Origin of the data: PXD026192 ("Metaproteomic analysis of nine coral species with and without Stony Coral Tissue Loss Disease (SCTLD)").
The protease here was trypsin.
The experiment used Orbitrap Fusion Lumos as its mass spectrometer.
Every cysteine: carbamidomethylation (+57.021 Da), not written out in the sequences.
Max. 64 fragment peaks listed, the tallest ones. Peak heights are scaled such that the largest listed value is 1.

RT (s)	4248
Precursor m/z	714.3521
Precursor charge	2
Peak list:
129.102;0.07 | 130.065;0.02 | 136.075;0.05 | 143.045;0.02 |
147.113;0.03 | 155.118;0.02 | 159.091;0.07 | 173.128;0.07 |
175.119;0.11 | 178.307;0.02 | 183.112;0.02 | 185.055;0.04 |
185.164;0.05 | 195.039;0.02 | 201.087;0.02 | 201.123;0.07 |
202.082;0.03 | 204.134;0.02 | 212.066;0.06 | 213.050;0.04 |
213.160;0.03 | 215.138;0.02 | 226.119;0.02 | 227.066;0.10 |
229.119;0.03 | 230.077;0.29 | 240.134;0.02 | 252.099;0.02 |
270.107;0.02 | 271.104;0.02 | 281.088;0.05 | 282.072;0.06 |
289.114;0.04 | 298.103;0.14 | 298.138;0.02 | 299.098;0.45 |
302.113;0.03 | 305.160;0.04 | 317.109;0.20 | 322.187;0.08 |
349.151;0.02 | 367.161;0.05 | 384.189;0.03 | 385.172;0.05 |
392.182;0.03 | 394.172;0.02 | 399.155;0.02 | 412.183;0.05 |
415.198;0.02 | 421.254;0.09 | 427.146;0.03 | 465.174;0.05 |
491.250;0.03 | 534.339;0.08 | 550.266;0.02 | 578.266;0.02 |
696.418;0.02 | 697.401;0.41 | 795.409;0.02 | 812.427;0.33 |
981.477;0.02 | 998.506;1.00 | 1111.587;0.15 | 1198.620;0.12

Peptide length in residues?
Peptide length = 11 residues.

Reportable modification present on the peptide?
No.

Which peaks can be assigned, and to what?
{"136.08": "imm(Y)", "159.09": "imm(W)", "173.13": "int SI-CO", "175.12": "y1", "183.11": "int SI-H2O", "185.16": "int LV-CO", "201.12": "int SI", "202.08": "a2", "212.07": "b2-H2O", "213.05": "b2-NH3", "213.16": "int LV", "230.08": "b2", "289.11": "a3", "299.10": "b3-H2O", "302.11": "int WD", "305.16": "y2-NH3", "317.11": "b3", "322.19": "y2", "392.18": "int DYL", "412.18": "b4-H2O", "415.20": "int IWD", "421.25": "y3", "465.17": "int WDY", "491.25": "int DYLV", "534.34": "y4", "697.40": "y5", "795.41": "y6-NH3", "812.43": "y6", "981.48": "y7-NH3", "998.51": "y7", "1111.59": "y8", "1198.62": "y9"}

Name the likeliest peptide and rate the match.
#1 NDSIWDYLVFR (confidence 0.99)